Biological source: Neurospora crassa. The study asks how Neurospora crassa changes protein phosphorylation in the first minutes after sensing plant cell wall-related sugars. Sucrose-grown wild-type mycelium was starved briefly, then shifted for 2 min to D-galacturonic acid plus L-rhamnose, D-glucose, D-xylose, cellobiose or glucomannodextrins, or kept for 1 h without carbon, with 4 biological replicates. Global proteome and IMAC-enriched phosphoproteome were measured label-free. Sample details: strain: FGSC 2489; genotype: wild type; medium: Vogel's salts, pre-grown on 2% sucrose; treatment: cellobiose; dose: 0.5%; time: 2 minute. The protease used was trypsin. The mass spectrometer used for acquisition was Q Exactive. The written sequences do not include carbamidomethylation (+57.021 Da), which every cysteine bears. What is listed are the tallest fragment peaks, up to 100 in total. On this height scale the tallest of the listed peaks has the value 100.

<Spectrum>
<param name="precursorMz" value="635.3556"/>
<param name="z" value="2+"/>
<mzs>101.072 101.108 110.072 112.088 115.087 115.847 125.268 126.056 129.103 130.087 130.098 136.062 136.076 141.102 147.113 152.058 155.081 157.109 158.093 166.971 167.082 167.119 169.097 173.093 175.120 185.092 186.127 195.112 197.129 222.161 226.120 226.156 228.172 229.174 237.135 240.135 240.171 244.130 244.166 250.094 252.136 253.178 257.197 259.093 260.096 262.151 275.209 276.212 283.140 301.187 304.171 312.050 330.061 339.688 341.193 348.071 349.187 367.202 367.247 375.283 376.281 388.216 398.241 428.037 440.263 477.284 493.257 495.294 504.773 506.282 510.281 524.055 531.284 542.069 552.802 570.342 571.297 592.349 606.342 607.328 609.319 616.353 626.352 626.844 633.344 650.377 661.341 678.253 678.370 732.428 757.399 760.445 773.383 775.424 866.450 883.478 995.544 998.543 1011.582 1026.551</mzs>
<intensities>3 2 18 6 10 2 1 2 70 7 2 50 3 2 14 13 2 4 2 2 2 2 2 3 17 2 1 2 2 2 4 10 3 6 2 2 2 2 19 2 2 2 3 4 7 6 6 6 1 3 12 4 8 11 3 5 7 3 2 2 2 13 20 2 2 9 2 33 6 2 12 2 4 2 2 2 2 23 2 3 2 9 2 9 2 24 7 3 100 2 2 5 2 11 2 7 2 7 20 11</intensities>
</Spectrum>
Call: RPNAAPAPPPGPK (prob. 99%)
PTMs: none
Formula: C57H92N18O15
Calculated mass: 1268.6990 Da
Precursor error: -1.8 ppm
Explained intensity: 60%
Bond coverage: 8 of 12
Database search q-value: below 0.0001
Measured neutral mass: 1268.697 Da
Residues the ladder does not order: R1-A5
Identified fragments: {"147.11": "y(1)+", "244.17": "y(2)+", "301.19": "y(3)+", "398.24": "y(4)+", "495.29": "y(5)+", "592.35": "y(6)+", "760.45": "y(8)+", "510.28": "b(5)+", "607.33": "b(6)+", "304.17": "b(6)++", "678.37": "b(7)+", "339.69": "b(7)++", "775.42": "b(8)+", "388.22": "b(8)++", "1026.55": "b(11)+", "129.10": "y(1)-H2O+", "130.09": "y(1)-NH3+", "226.16": "y(2)-H2O+", "237.14": "b(2)-NH3+", "493.26": "b(5)-NH3+", "661.34": "b(7)-NH3+", "504.77": "b(11)-H2O++", "650.38": "a(7)+", "626.35": "p-H2O++", "626.84": "p-NH3++", "141.10": "internal-AP-CO", "155.08": "internal-PG", "167.12": "internal-PP-CO", "169.10": "internal-AP", "195.11": "internal-PP", "240.14": "internal-AAP", "252.14": "internal-PPG", "283.14": "internal-PNA", "349.19": "internal-PPPG", "101.11": "imm K", "112.09": "imm R-NH3"}